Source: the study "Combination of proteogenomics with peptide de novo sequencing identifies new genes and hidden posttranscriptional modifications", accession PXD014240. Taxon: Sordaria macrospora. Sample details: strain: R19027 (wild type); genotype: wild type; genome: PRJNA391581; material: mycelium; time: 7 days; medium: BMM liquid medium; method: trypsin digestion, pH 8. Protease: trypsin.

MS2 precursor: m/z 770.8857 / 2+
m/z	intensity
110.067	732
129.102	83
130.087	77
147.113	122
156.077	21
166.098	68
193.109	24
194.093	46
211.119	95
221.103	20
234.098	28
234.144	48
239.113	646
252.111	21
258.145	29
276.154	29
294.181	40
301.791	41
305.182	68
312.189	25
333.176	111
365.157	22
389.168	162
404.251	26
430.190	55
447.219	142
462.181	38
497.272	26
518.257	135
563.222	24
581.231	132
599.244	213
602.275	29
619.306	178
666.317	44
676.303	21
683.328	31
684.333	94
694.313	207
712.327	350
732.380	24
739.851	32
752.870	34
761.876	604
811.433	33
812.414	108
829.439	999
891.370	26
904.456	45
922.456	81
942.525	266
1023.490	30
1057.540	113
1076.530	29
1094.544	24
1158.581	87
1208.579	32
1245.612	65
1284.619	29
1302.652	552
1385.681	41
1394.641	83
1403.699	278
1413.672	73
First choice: HTGSTDIPLTANGEK
Estimated confidence: confident, 99%
Modified residues: none; Formula: C64H105N19O25; Theoretical neutral mass: 1539.7529 Da; Explained intensity: 80%; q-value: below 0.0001; Residues the ladder does not order: none
Identified fragments: 129.102 y1-H2O; 130.087 y1-NH3; 147.113 y1; 211.119 a2; 221.103 b2-H2O; 239.113 b2; 258.145 y2-H2O; 276.154 y2; 294.181 internal-PLT-H2O; 312.189 internal-PLT; 333.176 y3; 365.157 b4-H2O; 430.190 y4-NH3; 447.219 y4; 497.272 internal-PLTAN; 518.257 y5; 581.231 b6-H2O; 599.244 b6; 602.275 y6-NH3; 619.306 y6; 684.333 a7; 694.313 b7-H2O; 712.327 b7; 732.380 y7; 761.876 precursor-H2O²⁺; 811.433 y8-H2O; 812.414 y8-NH3; 829.439 y8; 904.456 b9-H2O; 922.456 b9; 942.525 y9; 1023.490 b10; 1057.540 y10; 1076.530 b11-H2O; 1094.544 b11; 1158.581 y11; 1208.579 b12; 1245.612 y12; 1284.619 y13-H2O; 1302.652 y13; 1385.681 y14-H2O; 1394.641 b14; 1403.699 y14